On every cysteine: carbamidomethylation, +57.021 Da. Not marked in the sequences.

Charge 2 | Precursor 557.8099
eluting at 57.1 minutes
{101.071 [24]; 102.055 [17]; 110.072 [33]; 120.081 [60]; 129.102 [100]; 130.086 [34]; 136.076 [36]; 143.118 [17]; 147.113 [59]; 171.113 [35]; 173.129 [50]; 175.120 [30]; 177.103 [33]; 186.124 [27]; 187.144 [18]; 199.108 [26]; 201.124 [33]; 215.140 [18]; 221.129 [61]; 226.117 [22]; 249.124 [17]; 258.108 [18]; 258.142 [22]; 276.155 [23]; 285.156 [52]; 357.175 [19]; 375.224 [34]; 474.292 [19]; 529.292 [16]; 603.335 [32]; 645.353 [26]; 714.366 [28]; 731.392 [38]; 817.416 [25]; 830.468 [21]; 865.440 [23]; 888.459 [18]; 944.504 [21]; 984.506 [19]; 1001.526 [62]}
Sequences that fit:
* IGNVQEVVEK (prob. 0.99)
Mods: none
Elemental formula: C48H83N13O17
Annotation:
ion	m/z
imm Q	101.071
imm E	102.055
y1-H2O	129.102
y1-NH3	130.086
a2	143.118
y1	147.113
b2	171.113
internal QE	258.108
y2-H2O	258.142
y2	276.155
b3	285.156
internal VQE	357.175
y3	375.224
y4	474.292
y5	603.335
y6-NH3	714.366
y6	731.392
y7	830.468
y8	944.504
y9-NH3	984.506
y9	1001.526

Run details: The sample was obtained from Dreissena rostriformis bugensis. Recorded for this sample: material: digestive gland. Enzyme: trypsin. What were the spectra measured on? Q Exactive HF-X.